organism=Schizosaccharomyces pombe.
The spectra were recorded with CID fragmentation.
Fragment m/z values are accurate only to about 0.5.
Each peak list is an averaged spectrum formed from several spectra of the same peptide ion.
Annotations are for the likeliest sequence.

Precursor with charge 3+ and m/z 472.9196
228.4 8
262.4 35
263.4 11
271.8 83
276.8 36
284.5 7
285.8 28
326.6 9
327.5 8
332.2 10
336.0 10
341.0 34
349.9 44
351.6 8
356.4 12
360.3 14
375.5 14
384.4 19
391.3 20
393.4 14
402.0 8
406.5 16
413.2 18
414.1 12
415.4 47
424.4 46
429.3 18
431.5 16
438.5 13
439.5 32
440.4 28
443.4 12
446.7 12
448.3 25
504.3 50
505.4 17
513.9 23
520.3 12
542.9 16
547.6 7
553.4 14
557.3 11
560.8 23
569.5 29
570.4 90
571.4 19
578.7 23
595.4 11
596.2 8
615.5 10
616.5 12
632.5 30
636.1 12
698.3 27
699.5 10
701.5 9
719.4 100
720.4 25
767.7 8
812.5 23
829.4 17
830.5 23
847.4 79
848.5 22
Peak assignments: 262.4 y2 +DK | 391.3 y3 +E | 504.3 y4 +L | 632.5 y5 +Q | 719.4 y6 +S | 360.3 y6++ | 847.4 y7 +Q | 424.4 y7++ | 595.4 y10++ +QTL | 228.4 b2 +AR | 356.4 b3 +Q | 570.4 b5 +TL | 285.8 b5++ | 698.3 b6 +Q | 349.9 b6++ | 393.4 b7++ +S | 513.9 b9++ +QL | 636.1 b11++ +ED | 505.4 y4 isotope | 571.4 b5 isotope | 720.4 y6 isotope | 848.5 y7 isotope
Rank 1: ARQTLQSQLEDK [0.99]
Elemental formula: C58H101N19O22; Calculated monoisotopic mass: 1415.7369 Da; Matched intensity: 49%; Order not shown by the fragments: A1-R2, T4-L5